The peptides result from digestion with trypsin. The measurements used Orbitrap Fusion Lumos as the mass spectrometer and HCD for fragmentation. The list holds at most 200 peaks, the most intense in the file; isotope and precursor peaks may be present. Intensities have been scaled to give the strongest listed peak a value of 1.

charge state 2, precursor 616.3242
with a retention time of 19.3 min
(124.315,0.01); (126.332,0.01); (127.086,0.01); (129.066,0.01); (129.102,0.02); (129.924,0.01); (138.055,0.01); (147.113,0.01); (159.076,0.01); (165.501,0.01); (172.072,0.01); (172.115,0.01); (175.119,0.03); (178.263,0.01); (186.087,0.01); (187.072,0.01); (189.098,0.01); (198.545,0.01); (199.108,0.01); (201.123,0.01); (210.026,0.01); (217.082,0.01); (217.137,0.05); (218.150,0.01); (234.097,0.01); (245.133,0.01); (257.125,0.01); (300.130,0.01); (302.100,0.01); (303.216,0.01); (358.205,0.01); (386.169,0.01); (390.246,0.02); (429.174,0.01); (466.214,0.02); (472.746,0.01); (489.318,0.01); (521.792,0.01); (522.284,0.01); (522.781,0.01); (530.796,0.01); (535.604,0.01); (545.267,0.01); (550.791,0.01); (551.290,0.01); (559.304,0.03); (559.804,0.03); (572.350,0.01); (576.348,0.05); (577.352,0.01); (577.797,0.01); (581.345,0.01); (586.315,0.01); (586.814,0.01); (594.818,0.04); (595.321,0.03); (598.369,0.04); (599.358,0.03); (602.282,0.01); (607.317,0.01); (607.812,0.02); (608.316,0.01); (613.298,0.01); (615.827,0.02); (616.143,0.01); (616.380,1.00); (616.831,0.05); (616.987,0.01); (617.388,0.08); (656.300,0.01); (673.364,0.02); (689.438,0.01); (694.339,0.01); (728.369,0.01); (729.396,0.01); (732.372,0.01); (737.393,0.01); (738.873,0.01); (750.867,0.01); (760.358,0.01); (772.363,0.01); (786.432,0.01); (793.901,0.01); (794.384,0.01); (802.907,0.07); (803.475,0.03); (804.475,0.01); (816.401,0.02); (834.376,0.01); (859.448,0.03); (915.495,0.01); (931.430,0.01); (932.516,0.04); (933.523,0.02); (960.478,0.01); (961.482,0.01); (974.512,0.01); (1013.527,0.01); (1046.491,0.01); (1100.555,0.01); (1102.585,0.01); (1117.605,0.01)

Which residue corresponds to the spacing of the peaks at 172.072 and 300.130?
The residue matching the gap of 128.058 is glutamine (Q), residue mass 128.059.

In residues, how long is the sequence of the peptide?
11 amino acid residues.

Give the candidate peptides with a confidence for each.
[+43.0058]-AGQENISVSKR
Probability correct: 90%

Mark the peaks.
172.072 b2 | 175.119 y1 | 300.130 b3 | 303.216 y2 | 390.246 y3 | 429.174 b4 | 489.318 y4 | 521.792 y9-H2O 2+ | 522.284 y9-NH3 2+ | 522.781 y9-NH3 2+ iso1 | 530.796 y9 2+ | 550.791 y10-NH3 2+ | 551.290 y10-NH3 2+ iso1 | 559.304 y10 2+ | 559.804 y10 2+ iso1 | 576.348 y5 | 577.352 y5 iso1 | 607.317 parent-H2O 2+ | 607.812 parent-NH3 2+ | 608.316 parent-NH3 2+ iso1 | 656.300 b6 | 689.438 y6 | 803.475 y7 | 804.475 y7 iso1 | 915.495 y8-NH3 | 932.516 y8 | 933.523 y8 iso1 | 1100.555 y10-NH3 | 1117.605 y10